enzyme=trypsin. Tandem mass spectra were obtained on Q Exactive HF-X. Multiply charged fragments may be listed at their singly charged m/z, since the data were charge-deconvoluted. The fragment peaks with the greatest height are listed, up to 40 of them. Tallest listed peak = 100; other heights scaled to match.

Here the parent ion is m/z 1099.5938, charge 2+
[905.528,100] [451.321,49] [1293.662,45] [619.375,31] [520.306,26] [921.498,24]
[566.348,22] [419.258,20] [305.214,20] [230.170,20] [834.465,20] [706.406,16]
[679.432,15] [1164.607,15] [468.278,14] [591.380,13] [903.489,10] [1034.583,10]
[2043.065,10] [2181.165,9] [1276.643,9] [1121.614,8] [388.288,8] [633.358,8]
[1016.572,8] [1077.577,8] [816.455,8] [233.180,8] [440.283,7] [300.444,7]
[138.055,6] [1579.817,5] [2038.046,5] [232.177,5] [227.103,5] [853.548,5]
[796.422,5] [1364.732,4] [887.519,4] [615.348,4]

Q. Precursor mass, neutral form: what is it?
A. 2197.173 Da [(m/z − 1.00728) × 2].

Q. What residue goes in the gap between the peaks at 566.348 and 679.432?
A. Here the gap is 113.084, a match for leucine or isoleucine (L/I) with its residue mass of 113.084.

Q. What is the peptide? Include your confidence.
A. [TMTpro]-NTVSQSISGDPEIDK[TMTpro]
Probability: 0.99
Runners-up: none close

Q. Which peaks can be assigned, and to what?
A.
* 227.103 = int(PE)
* 305.214 = intact tag
* 419.258 = b1+
* 451.321 = y1+
* 520.306 = b2+
* 566.348 = y2+
* 591.380 = a3+
* 619.375 = b3+
* 679.432 = y3+
* 706.406 = b4+
* 816.455 = b5-H2O+
* 834.465 = b5+
* 887.519 = y5-H2O+
* 903.489 = b6-H2O+
* 905.528 = y5+
* 921.498 = b6+
* 1016.572 = b7-H2O+
* 1034.583 = b7+
* 1077.577 = y7+
* 1121.614 = b8+
* 1164.607 = y8+
* 1276.643 = b10-NH3+
* 1293.662 = b10+
* 1364.732 = y10+
* 1579.817 = y12+